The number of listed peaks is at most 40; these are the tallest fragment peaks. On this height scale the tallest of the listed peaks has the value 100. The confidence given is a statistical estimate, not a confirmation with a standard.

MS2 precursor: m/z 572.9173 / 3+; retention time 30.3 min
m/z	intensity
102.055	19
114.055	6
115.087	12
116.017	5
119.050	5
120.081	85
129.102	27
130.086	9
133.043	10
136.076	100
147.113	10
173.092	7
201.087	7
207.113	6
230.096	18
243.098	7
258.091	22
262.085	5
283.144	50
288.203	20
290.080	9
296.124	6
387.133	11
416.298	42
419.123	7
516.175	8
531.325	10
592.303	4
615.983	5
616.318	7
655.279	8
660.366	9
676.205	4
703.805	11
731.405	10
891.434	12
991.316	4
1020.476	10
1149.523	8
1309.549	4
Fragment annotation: 136.076 Imm-Y, 120.081 Imm-F, 283.144 a2, 416.298 y3, 129.102 y1-H2O, 258.091 int(PC(cam)), 102.055 Imm-E, 230.096 int(PC(cam)-CO), 891.434 y7, 387.133 int(PC(cam)E), 703.805 y11++, 133.043 Imm-C(cam), 731.405 y6, 1020.476 y8, 147.113 y1, 531.325 y4, 130.086 y1-NH3, 660.366 y5, 290.080 int(C(cam)E), 1149.523 y9, 516.175 int(PC(cam)EE), 655.279 y10++, 201.087 int(AE), 173.092 int(AE-CO), 419.123 int(C(cam)EE), 262.085 int(C(cam)E-CO), 676.205 int(PC(cam)EEC(cam)), 1309.549 y10
Possible sequences: {"FYPC(cam)EEC(cam)AEDIRK": "99%"}
Modifications: carbamidomethylation on C4 and carbamidomethylation on C7
Elemental formula: C73H109N19O25S2
Mass error: +1.0 ppm
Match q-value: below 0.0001
Taxon: Mus musculus

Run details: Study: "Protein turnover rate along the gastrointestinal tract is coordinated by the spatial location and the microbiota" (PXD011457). The sample is from Mus musculus. Experimental condition: fraction: SAX fraction pH 3. Peptides were generated by digestion with trypsin. Fragment ions were generated by HCD.